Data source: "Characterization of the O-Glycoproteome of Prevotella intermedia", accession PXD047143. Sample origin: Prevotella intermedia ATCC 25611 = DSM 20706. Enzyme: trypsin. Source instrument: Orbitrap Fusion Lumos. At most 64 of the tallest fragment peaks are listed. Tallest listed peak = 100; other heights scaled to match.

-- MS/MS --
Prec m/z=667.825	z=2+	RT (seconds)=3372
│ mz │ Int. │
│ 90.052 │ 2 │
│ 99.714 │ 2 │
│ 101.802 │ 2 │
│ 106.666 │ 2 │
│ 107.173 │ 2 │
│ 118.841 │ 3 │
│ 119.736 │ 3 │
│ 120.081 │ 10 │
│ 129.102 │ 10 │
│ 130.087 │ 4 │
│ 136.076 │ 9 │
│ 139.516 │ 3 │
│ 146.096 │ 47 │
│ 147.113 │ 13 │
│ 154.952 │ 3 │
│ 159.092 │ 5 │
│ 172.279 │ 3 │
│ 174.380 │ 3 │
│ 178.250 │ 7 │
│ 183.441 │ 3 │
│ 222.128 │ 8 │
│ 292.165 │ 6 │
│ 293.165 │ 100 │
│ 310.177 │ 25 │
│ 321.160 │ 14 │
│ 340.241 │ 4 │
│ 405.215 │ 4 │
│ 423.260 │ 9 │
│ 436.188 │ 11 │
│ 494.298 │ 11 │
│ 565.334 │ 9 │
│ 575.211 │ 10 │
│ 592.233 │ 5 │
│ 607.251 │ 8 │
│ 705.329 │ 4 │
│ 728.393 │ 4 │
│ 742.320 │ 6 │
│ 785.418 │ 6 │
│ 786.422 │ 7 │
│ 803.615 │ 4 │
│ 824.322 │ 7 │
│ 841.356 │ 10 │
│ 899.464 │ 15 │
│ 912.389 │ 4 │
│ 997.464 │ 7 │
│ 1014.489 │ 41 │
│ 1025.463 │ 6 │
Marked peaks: 147.113: y1 +K, 310.177: y2 +Y, 423.260: y3 +I, 494.298: y4 +A, 565.334: y5 +A, 728.393: y6 +Y, 785.418: y7 +G, 899.464: y8 +N, 1014.489: y9 +D, 321.160: b2 +[Delta:H(2)C(2)]-FF, 436.188: b3 +D, 607.251: b5 +NG, 841.356: b7 +YA, 912.389: b8 +A, 129.102: y1-H2O, 130.087: y1-NH3, 292.165: y2-H2O, 997.464: y9-NH3, 824.322: b7-NH3, 146.096: a1, 293.165: a2, 120.081: imm(F), 136.076: imm(Y)
Top hit: [Delta:H(2)C(2)]-FFDNGYAAIYK
Match probability: 0.70
Alternative assignments: none
Neutral mass: 1333.635 Da